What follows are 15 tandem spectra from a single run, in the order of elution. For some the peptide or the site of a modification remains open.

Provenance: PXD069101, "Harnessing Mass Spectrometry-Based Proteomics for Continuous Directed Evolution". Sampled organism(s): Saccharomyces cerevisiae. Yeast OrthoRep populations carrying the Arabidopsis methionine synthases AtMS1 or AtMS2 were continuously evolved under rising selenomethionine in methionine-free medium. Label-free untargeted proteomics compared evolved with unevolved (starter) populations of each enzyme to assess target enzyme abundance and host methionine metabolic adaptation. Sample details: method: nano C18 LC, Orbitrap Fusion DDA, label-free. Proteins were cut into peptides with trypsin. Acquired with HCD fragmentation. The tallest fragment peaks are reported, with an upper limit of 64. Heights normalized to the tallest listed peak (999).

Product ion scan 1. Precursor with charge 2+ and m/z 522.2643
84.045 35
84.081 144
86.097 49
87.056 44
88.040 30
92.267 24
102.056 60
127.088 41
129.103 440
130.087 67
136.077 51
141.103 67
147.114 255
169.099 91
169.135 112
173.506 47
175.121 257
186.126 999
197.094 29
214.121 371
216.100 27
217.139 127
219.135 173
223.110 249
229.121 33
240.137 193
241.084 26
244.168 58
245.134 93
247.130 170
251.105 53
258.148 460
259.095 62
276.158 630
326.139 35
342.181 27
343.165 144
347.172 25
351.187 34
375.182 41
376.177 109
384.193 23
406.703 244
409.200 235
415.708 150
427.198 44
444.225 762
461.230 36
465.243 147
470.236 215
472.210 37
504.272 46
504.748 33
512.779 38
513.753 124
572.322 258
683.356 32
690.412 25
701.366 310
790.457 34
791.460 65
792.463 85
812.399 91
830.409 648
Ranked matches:
1. NVEEKPGDR [confident, 99%]
Formula: C42H70N14O17
Precursor mass error: +9.3 ppm
Peak assignments: [(186.126, "a2"), (444.225, "y4"), (830.409, "y7"), (258.148, "int EK"), (214.121, "b2"), (701.366, "y6"), (572.322, "y5"), (175.121, "y1"), (406.703, "y7-H2O²⁺"), (240.137, "int EK-H2O"), (415.708, "y7²⁺"), (465.243, "y8²⁺"), (343.165, "b3"), (84.081, "K-NH3 immonium"), (513.753, "prec-NH3²⁺"), (812.399, "y7-H2O"), (259.095, "int EE"), (102.056, "E immonium"), (427.198, "y4-NH3"), (87.056, "a1"), (472.210, "b4"), (84.045, "E-H2O immonium"), (326.139, "b3-NH3"), (351.187, "y6²⁺"), (229.121, "int VE"), (683.356, "y6-H2O"), (88.040, "D immonium"), (197.094, "b2-NH3"), (342.181, "y6-H2O²⁺"), (241.084, "int EE-H2O"), (347.172, "y3")]

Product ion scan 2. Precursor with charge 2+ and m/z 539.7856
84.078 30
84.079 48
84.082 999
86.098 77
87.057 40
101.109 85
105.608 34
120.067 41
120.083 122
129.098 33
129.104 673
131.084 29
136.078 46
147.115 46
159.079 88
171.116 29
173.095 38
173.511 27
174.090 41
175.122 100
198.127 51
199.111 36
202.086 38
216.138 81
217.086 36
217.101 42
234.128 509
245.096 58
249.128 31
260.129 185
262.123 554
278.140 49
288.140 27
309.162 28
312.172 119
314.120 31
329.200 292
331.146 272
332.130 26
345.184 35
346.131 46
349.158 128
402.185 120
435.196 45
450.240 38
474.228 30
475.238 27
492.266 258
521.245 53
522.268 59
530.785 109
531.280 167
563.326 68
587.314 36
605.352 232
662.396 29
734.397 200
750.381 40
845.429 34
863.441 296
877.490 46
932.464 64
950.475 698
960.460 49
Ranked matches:
1. KSEELYPGR [confident, 99%]
Formula: C47H75N13O16
Precursor mass error: +10.4 ppm
Peak assignments: [(84.082, "K-NH3 immonium"), (950.475, "y8"), (863.441, "y7"), (329.200, "y3"), (492.266, "y4"), (605.352, "y5"), (734.397, "y6"), (531.280, "prec-NH3²⁺"), (312.172, "y3-NH3"), (530.785, "prec-H2O²⁺"), (175.122, "y1"), (101.109, "a1"), (216.138, "b2"), (86.098, "L/I immonium"), (932.464, "y8-H2O"), (198.127, "b2-H2O"), (136.078, "Y immonium"), (346.131, "int SEE"), (750.381, "b6"), (587.314, "b5"), (199.111, "b2-NH3"), (345.184, "b3"), (845.429, "y7-H2O"), (474.228, "b4"), (475.238, "y4-NH3")]

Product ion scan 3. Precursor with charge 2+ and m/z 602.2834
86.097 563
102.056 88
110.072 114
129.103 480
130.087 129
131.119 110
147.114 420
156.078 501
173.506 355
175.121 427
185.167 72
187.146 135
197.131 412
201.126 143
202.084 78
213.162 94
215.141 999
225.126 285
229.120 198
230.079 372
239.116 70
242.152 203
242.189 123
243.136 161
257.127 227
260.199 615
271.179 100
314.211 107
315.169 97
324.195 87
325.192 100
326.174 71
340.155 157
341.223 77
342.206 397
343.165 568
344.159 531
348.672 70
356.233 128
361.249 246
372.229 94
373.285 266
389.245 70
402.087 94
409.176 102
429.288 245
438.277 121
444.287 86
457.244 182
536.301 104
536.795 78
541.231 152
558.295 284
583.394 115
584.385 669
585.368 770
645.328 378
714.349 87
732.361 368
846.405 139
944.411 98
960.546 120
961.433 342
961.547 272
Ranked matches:
1. ELDNSSTISTH [confident, 99%]
Formula: C48H78N14O22
Precursor mass error: +8.9 ppm
Peak assignments: [(215.141, "a2"), (343.165, "int LDN"), (86.097, "L/I immonium"), (344.159, "y3"), (156.078, "y1"), (645.328, "y6"), (732.361, "y7"), (961.433, "y9"), (225.126, "b2-H2O"), (558.295, "y5"), (257.127, "y2"), (457.244, "y4"), (243.136, "b2"), (340.155, "b3-H2O"), (541.231, "b5-H2O"), (846.405, "y8"), (110.072, "H immonium"), (944.411, "y9-NH3"), (102.056, "a1"), (714.349, "y7-H2O"), (239.116, "y2-H2O")]

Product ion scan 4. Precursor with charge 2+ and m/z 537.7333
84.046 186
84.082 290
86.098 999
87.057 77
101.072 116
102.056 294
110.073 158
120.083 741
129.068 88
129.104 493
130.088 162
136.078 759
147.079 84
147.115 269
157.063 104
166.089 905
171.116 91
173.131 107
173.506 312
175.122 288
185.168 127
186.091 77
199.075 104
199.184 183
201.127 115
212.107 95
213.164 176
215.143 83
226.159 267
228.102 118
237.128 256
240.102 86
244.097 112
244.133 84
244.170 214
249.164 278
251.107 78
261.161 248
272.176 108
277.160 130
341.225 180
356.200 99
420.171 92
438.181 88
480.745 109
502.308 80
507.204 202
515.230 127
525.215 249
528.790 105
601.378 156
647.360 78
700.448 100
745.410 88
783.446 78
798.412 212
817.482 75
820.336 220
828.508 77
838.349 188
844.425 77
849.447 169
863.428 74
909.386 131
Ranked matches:
1. ENGHSPSEAF [confident, 99%]
Formula: C45H63N13O18
Precursor mass error: +9.9 ppm
Peak assignments: [(166.089, "y1"), (120.083, "F immonium"), (102.056, "a1"), (237.128, "y2"), (525.215, "b5"), (820.336, "b8-H2O"), (507.204, "b5-H2O"), (838.349, "b8"), (84.046, "E-H2O immonium"), (110.073, "H immonium"), (909.386, "b9"), (244.097, "b2"), (420.171, "b4-H2O"), (438.181, "b4"), (87.057, "N immonium")]

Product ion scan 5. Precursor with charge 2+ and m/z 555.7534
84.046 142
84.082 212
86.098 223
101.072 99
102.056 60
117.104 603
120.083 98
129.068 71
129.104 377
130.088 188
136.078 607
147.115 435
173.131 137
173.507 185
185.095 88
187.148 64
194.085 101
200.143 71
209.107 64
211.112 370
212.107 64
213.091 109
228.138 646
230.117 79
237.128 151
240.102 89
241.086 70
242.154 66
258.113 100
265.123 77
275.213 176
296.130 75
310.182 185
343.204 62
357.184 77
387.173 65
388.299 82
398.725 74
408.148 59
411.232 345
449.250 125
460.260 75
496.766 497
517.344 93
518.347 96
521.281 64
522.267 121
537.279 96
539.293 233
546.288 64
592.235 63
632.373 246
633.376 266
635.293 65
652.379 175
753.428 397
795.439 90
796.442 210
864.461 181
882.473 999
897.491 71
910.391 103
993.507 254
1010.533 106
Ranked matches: no reliable match

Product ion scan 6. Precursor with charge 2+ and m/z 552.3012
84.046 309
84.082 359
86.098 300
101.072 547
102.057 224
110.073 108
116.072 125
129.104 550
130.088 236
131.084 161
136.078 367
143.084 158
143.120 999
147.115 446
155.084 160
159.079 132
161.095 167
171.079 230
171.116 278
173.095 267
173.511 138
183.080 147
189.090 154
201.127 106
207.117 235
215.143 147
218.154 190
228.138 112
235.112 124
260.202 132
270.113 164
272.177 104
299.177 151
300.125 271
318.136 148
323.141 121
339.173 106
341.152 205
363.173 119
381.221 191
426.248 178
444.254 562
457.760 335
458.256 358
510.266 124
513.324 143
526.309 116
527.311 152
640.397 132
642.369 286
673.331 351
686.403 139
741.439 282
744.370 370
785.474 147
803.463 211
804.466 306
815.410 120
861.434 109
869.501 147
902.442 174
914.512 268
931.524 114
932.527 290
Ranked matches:
1. YAQVEIQPR [likely, 80%]
Peak assignments: [(101.072, "Q immonium"), (136.078, "Y immonium"), (84.046, "E-H2O immonium"), (86.098, "L/I immonium"), (642.369, "y5"), (741.439, "y6"), (207.117, "a2"), (102.057, "E immonium"), (426.248, "y7-H2O²⁺"), (869.501, "y7"), (513.324, "y4"), (235.112, "b2"), (815.410, "b7-NH3"), (363.173, "b3"), (272.177, "y2")]

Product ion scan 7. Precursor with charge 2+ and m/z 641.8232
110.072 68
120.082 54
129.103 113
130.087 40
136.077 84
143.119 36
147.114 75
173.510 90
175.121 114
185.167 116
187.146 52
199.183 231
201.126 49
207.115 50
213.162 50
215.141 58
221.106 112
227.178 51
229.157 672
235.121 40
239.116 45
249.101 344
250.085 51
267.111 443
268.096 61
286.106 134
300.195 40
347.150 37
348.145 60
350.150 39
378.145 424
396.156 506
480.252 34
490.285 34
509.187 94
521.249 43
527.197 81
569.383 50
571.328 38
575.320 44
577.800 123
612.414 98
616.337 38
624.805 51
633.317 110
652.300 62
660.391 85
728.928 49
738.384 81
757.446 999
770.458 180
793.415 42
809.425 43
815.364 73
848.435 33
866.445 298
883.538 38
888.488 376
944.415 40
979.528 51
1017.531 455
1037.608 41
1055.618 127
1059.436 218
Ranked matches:
1. DSTIGAYSALER [probable, 90%]
Formula: C54H87N15O21
Precursor mass error: +9.2 ppm
Peak assignments: [(866.445, "y8"), (286.106, "b3-H2O"), (175.121, "y1"), (136.077, "Y immonium"), (738.384, "y6"), (979.528, "y9"), (575.320, "y5"), (809.425, "y7"), (848.435, "y8-H2O")]

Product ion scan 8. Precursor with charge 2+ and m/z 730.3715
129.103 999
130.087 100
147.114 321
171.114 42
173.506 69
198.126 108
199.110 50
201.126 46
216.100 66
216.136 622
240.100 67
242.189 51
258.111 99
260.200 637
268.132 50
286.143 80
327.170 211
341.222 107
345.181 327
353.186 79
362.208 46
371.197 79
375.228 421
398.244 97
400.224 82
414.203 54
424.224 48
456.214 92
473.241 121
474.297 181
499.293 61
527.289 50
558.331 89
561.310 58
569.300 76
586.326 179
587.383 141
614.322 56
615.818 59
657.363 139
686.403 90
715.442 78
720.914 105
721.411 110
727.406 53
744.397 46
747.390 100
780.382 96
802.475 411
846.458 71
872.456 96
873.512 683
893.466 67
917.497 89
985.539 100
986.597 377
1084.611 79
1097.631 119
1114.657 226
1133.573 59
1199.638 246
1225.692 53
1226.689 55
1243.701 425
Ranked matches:
1. ATGPSEAVWYGPPK [probable, 90%]
Formula: C68H98N16O20
Precursor mass error: +9.7 ppm
Peak assignments: [(129.103, "y1-H2O"), (147.114, "y1"), (327.170, "b4"), (341.222, "y3"), (747.390, "y6"), (130.087, "y1-NH3"), (398.244, "y4"), (917.497, "y8"), (846.458, "y7"), (615.818, "y11²⁺"), (1133.573, "y10"), (561.310, "y5"), (414.203, "b5")]

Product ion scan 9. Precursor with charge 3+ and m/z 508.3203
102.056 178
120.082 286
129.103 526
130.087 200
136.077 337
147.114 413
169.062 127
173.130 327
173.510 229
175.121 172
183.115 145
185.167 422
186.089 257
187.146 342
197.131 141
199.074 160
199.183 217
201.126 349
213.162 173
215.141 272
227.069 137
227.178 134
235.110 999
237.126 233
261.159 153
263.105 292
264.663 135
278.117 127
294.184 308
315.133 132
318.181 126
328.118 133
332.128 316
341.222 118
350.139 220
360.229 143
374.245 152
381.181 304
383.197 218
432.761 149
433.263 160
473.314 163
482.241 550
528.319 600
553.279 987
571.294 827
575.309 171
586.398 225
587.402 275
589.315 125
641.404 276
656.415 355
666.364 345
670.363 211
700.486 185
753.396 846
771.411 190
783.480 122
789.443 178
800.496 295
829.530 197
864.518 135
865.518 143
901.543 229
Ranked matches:
1. KVIGAVNTVIPLGNK [probable, 90%]
Formula: C69H123N19O19
Precursor mass error: +9.7 ppm
Peak assignments: [(528.319, "y5"), (129.103, "y1-H2O"), (147.114, "y1"), (641.404, "y6"), (130.087, "y1-NH3"), (433.263, "b9-NH3²⁺"), (261.159, "y2"), (865.518, "b9-NH3"), (264.663, "y5²⁺"), (318.181, "y3"), (783.480, "b8")]

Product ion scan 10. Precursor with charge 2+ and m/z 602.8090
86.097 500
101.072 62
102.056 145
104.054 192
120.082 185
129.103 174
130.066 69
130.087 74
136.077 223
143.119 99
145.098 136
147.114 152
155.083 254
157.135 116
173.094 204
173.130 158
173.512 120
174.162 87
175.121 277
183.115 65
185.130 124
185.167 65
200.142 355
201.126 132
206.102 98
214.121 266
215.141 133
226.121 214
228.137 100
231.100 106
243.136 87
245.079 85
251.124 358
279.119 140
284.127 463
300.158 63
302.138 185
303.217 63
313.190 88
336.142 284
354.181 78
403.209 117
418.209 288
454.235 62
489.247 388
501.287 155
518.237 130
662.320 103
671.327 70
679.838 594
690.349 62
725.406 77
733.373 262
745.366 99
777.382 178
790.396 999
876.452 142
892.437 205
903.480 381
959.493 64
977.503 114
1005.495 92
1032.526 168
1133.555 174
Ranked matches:
1. ATELGMLAGADR [confident, 99%]
Formula: C49H85N15O18S
Precursor mass error: +9.7 ppm
Peak assignments: [(790.396, "y8"), (86.097, "L/I immonium"), (284.127, "b3-H2O"), (489.247, "y5"), (903.480, "y9"), (418.209, "y4"), (175.121, "y1"), (733.373, "y7"), (155.083, "b2-H2O"), (173.094, "b2"), (104.054, "M immonium"), (302.138, "b3"), (1032.526, "y10"), (102.056, "E immonium"), (145.098, "a2"), (215.141, "int EL-CO"), (185.130, "int LA"), (157.135, "int LA-CO"), (231.100, "int TE"), (313.190, "int LAGA"), (243.136, "int EL"), (300.158, "int ELG"), (454.235, "b5-H2O")]

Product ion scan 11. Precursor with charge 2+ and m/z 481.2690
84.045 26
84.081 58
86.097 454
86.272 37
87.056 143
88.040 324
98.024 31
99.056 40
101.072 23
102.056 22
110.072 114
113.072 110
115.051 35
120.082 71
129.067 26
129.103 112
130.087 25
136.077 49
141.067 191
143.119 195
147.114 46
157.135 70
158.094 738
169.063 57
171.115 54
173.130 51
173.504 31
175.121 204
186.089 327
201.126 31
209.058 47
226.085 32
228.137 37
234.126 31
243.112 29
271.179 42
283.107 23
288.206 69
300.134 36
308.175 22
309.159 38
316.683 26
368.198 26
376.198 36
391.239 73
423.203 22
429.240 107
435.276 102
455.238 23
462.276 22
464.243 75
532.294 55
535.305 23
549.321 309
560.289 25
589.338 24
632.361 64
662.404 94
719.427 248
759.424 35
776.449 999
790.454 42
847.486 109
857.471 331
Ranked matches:
1. NAGGLNFLR [confident, 99%]
Formula: C42H68N14O12
Precursor mass error: +9.7 ppm
Peak assignments: [(776.449, "y7"), (158.094, "a2"), (86.097, "L/I immonium"), (186.089, "b2"), (549.321, "y4"), (719.427, "y6"), (175.121, "y1"), (143.119, "int GL-CO"), (87.056, "a1"), (847.486, "y8"), (435.276, "y3"), (662.404, "y5"), (120.082, "F immonium"), (288.206, "y2"), (169.063, "b2-NH3"), (532.294, "y4-NH3"), (171.115, "int GL"), (271.179, "y2-NH3"), (228.137, "int LN"), (300.134, "b4"), (759.424, "y7-NH3"), (115.051, "int GG"), (226.085, "b3-NH3"), (243.112, "b3"), (129.067, "int AG"), (283.107, "b4-NH3"), (101.072, "int AG-CO")]

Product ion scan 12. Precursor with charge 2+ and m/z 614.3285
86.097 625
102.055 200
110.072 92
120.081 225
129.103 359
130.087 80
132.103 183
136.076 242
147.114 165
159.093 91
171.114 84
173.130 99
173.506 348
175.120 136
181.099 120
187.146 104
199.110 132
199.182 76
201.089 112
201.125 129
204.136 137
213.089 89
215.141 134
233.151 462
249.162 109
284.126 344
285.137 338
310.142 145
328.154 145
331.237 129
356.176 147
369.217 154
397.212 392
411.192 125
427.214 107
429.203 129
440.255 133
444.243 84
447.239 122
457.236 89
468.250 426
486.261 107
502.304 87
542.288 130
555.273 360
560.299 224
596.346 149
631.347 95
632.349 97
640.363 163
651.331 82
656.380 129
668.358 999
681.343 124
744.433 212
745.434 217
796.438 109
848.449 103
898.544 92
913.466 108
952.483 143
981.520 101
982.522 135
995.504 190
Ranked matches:
1. FHAAQLPTETL [confident, 99%]
Formula: C56H86N14O17
Precursor mass error: +10.5 ppm
Peak assignments: [(668.358, "b6"), (86.097, "L/I immonium"), (233.151, "y2"), (555.273, "b5"), (285.137, "b2"), (120.081, "F immonium"), (560.299, "y5"), (102.055, "E immonium"), (995.504, "b9"), (132.103, "y1"), (640.363, "a6"), (356.176, "b3"), (310.142, "int PTE-H2O"), (328.154, "int PTE"), (215.141, "y2-H2O"), (440.255, "int QLPT"), (542.288, "y5-H2O"), (429.203, "int PTET"), (427.214, "b4"), (848.449, "b8-H2O"), (110.072, "H immonium"), (651.331, "b6-NH3")]

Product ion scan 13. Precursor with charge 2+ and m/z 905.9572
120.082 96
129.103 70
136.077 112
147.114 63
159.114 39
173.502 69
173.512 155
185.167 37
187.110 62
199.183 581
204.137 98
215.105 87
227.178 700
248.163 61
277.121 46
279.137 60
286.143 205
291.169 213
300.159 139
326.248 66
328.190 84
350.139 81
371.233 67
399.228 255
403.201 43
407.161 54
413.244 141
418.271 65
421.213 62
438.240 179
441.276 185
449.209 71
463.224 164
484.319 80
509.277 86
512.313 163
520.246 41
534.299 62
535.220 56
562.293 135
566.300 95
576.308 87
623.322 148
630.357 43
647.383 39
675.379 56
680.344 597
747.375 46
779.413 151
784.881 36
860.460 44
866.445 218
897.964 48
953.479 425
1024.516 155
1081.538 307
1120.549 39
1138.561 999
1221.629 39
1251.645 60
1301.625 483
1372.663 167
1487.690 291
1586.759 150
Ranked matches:
1. SVFEQNEM[+15.9949]IDAIAVTK [possible, 40%]
Peak assignments: [(463.224, "b4"), (120.082, "F immonium"), (129.103, "y1-H2O"), (418.271, "y4"), (147.114, "y1"), (187.110, "b2"), (248.163, "y2"), (159.114, "a2")]

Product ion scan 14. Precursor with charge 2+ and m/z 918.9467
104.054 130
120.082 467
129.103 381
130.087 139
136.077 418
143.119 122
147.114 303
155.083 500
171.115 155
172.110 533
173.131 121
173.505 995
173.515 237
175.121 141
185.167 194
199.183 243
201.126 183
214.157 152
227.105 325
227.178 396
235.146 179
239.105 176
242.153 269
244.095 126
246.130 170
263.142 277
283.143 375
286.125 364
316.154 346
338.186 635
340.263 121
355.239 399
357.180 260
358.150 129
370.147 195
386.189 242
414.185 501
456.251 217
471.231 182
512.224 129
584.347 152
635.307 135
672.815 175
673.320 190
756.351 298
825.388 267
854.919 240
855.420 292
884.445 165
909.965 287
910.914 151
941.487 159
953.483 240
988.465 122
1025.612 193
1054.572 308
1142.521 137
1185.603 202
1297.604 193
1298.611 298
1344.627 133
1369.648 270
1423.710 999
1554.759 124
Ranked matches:
1. GAPGMPEMLKPSSALMGY [probable, 85%]
Formula: C80H129N19O24S3
Precursor mass error: +9.2 ppm
Peak assignments: [(1423.710, "y13"), (414.185, "b5"), (136.077, "Y immonium"), (283.143, "b4"), (286.125, "int PGM"), (855.420, "y16²⁺+i"), (825.388, "y8"), (386.189, "a5"), (854.919, "y16²⁺"), (953.483, "y9"), (456.251, "int PSSAL"), (370.147, "y3"), (471.231, "int PEML"), (239.105, "y2"), (104.054, "M immonium"), (358.150, "int MPE"), (512.224, "int PGMPE"), (1554.759, "y14")]

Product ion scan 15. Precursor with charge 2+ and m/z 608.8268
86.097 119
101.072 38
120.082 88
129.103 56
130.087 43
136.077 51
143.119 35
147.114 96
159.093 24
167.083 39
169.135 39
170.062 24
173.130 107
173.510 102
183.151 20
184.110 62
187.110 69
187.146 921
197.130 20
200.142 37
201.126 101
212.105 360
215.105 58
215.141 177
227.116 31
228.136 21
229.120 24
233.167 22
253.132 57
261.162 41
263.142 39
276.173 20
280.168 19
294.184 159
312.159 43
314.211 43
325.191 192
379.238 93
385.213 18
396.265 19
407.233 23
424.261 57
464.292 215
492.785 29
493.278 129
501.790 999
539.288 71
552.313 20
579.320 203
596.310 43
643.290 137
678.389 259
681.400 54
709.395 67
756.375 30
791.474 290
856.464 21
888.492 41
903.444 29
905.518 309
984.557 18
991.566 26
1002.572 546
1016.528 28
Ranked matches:
1. TVLFLPGFDHA [likely, 65%]
Peak assignments: [(643.290, "y6"), (86.097, "L/I immonium"), (173.130, "a2"), (201.126, "b2"), (120.082, "F immonium"), (314.211, "b3"), (227.116, "y2"), (756.375, "y7"), (903.444, "y8"), (1016.528, "y9")]